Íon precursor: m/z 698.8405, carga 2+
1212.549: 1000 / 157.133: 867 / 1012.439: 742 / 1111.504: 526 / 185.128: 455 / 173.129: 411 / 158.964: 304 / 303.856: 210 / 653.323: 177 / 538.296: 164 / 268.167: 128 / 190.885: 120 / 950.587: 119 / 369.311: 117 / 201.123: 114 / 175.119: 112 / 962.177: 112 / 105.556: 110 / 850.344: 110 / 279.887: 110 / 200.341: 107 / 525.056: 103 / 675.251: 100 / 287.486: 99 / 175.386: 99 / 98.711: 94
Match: AITVN[-17.0265]DFDLYSR
Confidence: 0.70
Alternative assignments: something else, probability 0.30
Measured neutral mass: 1395.666 Da
Fragment ions: 175.119: y1 | 538.296: y4 | 653.323: y5 | 1012.439: y8 | 1111.504: y9 | 1212.549: y10 | 185.128: b2 | 268.167: b3-H2O | 157.133: a2 | 173.129: int. TV-CO | 201.123: int. TV

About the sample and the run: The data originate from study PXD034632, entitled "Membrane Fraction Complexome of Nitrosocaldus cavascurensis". Sample species: Candidatus Nitrosocaldus cavascurensis. Conditions of this sample: material: cell membrane fraction; medium: freshwater medium with 1 mM ammonium chloride and 1 mM pyruvate; setting: bioreactor batch culture at 68 °C, pH 7.0; extract: n-dodecyl-beta-D-maltoside solubilized membrane proteins, blue-native PAGE gel bands. The proteins underwent trypsin digestion. Instrument of acquisition: Q Exactive HF. Fragments with a clear isotope pattern were recalculated as singly charged ions.